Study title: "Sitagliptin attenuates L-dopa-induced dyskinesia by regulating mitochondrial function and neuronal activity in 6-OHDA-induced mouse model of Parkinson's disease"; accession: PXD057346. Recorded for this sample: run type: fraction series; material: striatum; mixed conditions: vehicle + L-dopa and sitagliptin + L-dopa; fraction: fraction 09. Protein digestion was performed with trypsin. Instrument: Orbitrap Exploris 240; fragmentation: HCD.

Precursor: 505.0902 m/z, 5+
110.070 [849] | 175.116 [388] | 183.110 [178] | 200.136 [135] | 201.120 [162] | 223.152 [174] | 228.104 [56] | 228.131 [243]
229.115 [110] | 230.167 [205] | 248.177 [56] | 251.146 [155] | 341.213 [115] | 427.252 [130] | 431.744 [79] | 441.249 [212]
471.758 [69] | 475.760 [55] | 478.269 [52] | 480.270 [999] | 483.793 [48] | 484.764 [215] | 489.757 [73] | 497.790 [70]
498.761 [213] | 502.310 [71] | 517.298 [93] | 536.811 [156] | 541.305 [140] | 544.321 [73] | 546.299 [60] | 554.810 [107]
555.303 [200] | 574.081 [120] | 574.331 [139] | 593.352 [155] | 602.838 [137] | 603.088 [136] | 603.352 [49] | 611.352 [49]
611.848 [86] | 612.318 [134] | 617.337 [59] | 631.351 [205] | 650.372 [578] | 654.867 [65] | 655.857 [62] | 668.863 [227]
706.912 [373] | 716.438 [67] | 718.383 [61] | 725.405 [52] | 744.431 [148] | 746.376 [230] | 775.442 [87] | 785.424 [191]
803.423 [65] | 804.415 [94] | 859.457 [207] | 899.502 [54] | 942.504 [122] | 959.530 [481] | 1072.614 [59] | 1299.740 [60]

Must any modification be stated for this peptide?
Yes. Present: a TMT 6/10/11-plex tag on K5 and a TMT 6/10/11-plex tag on K15.

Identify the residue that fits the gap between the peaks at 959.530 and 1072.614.
Here the gap is 113.084, a match for leucine or isoleucine (L/I) with its residue mass of 113.084.

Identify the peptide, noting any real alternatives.
LDSGK[TMT6plex]ELHINLIPSK[TMT6plex]QDR
Assignment confidence: firm, 99%

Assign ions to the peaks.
[(110.070, "H immonium"), (175.116, "y1+"), (200.136, "IN-CO internal"), (201.120, "a2+"), (223.152, "LH-CO internal"), (228.131, "IN internal"), (229.115, "b2+"), (230.167, "cleaved tag"), (251.146, "LH internal"), (341.213, "INL internal"), (431.744, "y5++"), (471.758, "y6-NH3++"), (478.269, "LHIN internal"), (480.270, "y6++"), (502.310, "SGK[TMT6plex] internal"), (517.298, "y11+++"), (536.811, "y7++"), (544.321, "GK[TMT6plex]E internal"), (546.299, "b8-H2O++"), (555.303, "b8++"), (593.352, "y8++"), (602.838, "b9-H2O++"), (611.848, "b9++"), (617.337, "DSGK[TMT6plex] internal"), (631.351, "SGK[TMT6plex]E internal"), (650.372, "y9++"), (668.863, "b10++"), (706.912, "y10++"), (725.405, "b11++"), (775.442, "y11++"), (785.424, "PSK[TMT6plex]QD internal"), (859.457, "b6+"), (942.504, "y6-NH3+"), (959.530, "y6+"), (1072.614, "y7+"), (1299.740, "y9+")]

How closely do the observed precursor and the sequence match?
A theoretical m/z of 505.0959 puts the error at -11.2 ppm.

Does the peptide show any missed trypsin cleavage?
Number missed: 2, directly after K5 and K15.